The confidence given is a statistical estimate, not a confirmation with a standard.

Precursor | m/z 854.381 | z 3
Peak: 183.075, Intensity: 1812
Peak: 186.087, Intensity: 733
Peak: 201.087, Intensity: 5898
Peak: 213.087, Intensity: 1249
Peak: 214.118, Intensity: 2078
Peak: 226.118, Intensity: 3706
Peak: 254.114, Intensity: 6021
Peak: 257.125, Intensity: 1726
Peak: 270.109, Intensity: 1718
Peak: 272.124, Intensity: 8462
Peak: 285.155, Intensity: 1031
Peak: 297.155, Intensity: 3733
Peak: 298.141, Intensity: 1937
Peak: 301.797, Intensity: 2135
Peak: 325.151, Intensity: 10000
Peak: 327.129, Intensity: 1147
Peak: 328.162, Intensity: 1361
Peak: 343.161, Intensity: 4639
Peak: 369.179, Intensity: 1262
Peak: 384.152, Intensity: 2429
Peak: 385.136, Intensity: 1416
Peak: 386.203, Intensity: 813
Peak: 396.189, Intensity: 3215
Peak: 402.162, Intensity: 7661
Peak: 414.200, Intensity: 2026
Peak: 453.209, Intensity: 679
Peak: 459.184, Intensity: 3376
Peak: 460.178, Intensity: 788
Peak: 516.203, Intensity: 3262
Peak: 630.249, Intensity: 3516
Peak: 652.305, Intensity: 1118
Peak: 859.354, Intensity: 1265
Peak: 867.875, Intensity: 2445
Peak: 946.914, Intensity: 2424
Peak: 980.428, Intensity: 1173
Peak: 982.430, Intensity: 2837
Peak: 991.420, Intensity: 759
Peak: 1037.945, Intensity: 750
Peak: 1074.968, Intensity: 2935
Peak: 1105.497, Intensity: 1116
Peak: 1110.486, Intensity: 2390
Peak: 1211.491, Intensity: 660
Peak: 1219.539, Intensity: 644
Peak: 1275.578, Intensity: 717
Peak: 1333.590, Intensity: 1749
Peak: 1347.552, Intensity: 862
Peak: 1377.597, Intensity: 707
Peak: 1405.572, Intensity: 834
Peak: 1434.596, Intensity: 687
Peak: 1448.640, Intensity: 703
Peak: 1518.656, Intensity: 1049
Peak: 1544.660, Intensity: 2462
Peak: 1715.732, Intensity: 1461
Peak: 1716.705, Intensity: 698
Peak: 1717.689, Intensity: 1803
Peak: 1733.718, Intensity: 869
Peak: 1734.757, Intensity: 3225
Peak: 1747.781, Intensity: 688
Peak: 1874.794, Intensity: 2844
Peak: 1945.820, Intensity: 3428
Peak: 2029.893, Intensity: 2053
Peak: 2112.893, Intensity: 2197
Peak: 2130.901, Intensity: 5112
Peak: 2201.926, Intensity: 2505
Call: EAAAAGQAGTPTTSHSHQDINGGPDGN (prob. 0.90)
Chemical formula: C102H157N35O43
Organism: Sordaria macrospora
Residues whose order the peaks leave open: E1-A2, G6-T10, P11-T13, H15-I20, P24-N27
Peak annotations:
ion	m/z
b2-H2O	183.075
internal GQ	186.087
b2	201.087
internal PD	213.087
internal AAA	214.118
b3-H2O	254.114
internal AGQ	257.125
internal GPD	270.109
b3	272.124
internal ING	285.155
b4-H2O	325.151
internal GGPD	327.129
internal AAGQ	328.162
b4	343.161
y4-H2O	384.152
y4-NH3	385.136
a5	386.203
b5-H2O	396.189
y4	402.162
b5	414.200
b6-H2O	453.209
y5	459.184
y6	516.203
y7	630.249
b8-H2O	652.305
b13-NH3	1110.486
b15-H2O	1333.590
y13	1347.552
y14	1434.596
y17-H2O	1715.732
y17-NH3	1716.705
y17	1733.718
y19-NH3	1874.794
y20-NH3	1945.820
y22-NH3	2130.901
y23-NH3	2201.926

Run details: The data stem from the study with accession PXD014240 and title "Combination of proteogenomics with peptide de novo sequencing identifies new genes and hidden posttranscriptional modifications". The specimen is from Sordaria macrospora. Recorded for this sample: strain: R19027 (wild type); genotype: wild type; genome: PRJNA391581; material: mycelium; time: 7 days; medium: BMM liquid medium; method: trypsin digestion, pH 8. Proteins were digested with trypsin.